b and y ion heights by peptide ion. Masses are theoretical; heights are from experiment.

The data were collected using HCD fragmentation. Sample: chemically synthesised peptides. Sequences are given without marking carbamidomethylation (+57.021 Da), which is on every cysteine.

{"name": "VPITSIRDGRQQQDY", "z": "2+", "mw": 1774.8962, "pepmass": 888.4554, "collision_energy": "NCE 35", "productMz": [182.081,197.128,297.108,310.213,411.260,425.167,498.292,548.317,583.271,612.346,639.813,676.376,683.329,733.853,740.405,767.477,790.395,797.918,838.921,882.504,894.406,939.526,1009.433,1095.627], "abundance": [4,25,2,6,5,3,2,6,2,4,3,4,3,4,10,5,3,100,16,25,30,1,9,2], "label": ["y1","b2","y2","b3","b4","y3","b5","b10++","y9++","b11++","y10++","b12++","y11++","y12++","b13++","b7","y13++","b14++","y14++","b8","y7","b9","y8","b10"]}

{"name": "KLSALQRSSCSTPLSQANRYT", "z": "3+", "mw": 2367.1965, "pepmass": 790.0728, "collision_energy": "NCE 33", "productMz": [120.066,242.186,283.129,400.255,439.230,525.272,553.273,566.301,609.817,624.310,660.340,752.369,839.401,864.410,928.439,952.485,984.981,1020.500,1049.537,1064.016,1120.558,1237.617,1319.674], "abundance": [5,12,2,2,2,12,6,4,5,17,13,13,48,5,6,15,10,15,56,100,51,4,5], "label": ["y1","b2","y2","b4","y3","y9++","y4","b10++","b11++","y5","b12++","y6","y7","y15++","y16++","y8","y17++","y18++","y9","y19++","y20++","y11","b12"]}

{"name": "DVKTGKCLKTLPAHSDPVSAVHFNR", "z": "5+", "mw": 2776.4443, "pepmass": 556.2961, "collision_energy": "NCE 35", "productMz": [175.119,215.103,287.148,289.162,336.682,342.854,343.198,372.201,395.200,415.717,436.230,444.245,455.893,465.251,479.573,501.267,511.923,513.778,517.289,546.299,549.618,566.313,571.291,573.289,583.301,584.642,614.807,616.993,622.855,625.999,629.362,650.016,663.694,672.358,679.026,683.337,706.900,717.037,718.855,743.395,767.381,775.430,812.425,818.946,830.427,868.451,876.459,929.495,1026.548], "abundance": [52,16,100,20,18,5,6,8,7,24,99,9,23,10,2,3,31,76,8,13,5,4,9,96,5,31,17,7,7,3,5,3,4,24,3,13,9,3,3,14,16,3,4,3,45,3,7,7,15], "label": ["y1","b2","y4++","y2","y5++","y9+++","b3","y6++","b7++","y7++","y3","b4","y12+++","y8++","y13+++","b5","y14+++","y9++","b14+++","b15+++","y15+++","b10++","y10++","y4","y16+++","b16+++","y11++","b17+++","b11++","y17+++","b6","b18+++","y18+++","y5","b19+++","y12++","b13++","y19+++","y13++","y6","y14++","b14++","y22+++","b15++","y7","b24+++","b16++","y8","y9"]}

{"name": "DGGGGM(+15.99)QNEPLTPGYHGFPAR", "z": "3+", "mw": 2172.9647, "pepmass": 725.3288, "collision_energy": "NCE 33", "productMz": [173.056,175.119,230.077,287.099,342.682,343.209,344.120,424.214,452.725,490.277,491.155,501.251,547.299,551.775,608.317,619.214,656.844,684.358,721.365,778.386,847.421,862.300,904.442,1001.495,1102.543,1215.627,1312.680], "abundance": [4,22,6,3,18,16,5,4,8,6,4,100,38,33,3,2,37,25,3,2,5,7,11,77,14,2,7], "label": ["b2","y1","b3","b4","y6++","y3","b5","y7++","y8++","y4","b6","y9++","y5","y10++","y11++","b7","y12++","y6","y13++","y14++","y7","b9","y8","y9","y10","y11","y12"]}

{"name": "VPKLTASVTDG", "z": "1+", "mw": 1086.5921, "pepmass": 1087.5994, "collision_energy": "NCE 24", "productMz": [325.223,438.307,539.355,610.392,650.299,697.424,763.383,796.493,891.478,897.540,988.531,1012.567], "abundance": [3,14,16,33,5,26,8,100,22,34,8,57], "label": ["b3","b4","b5","b6","y7","b7","y8","b8","y9","b9","y10","b10"]}